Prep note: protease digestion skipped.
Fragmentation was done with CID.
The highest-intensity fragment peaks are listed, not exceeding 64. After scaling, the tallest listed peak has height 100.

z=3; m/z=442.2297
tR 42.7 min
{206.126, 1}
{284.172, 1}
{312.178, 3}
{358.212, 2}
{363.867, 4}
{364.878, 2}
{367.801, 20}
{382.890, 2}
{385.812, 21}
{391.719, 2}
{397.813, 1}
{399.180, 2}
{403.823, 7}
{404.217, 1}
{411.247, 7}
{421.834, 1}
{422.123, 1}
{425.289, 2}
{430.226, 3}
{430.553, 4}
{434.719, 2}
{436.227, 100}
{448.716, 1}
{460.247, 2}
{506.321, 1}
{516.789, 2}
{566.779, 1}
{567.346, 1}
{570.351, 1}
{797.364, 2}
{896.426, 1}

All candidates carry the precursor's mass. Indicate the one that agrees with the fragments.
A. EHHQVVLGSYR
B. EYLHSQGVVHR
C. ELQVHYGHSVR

Final answer: B, EYLHSQGVVHR. The b and y ion matches total 0 for A, 7 for B and 0 for C.

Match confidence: confident, 99%
What each peak is:
| m/z | ion |
|---|---|
| 312.18 | y2 +HR |
| 411.25 | y3 +V |
| 206.13 | y3²⁺ |
| 284.17 | y5²⁺ +GV |
| 391.72 | y7²⁺ +SQ |
| 460.25 | y8²⁺ +H |
| 516.79 | y9²⁺ +L |
| 797.36 | b7-H2O |
| 399.18 | b7-H2O²⁺ |
| 896.43 | b8-H2O |
| 448.72 | b8-H2O²⁺ |
| 566.78 | b10-H2O²⁺ |
| 436.23 | parent-H2O³⁺ |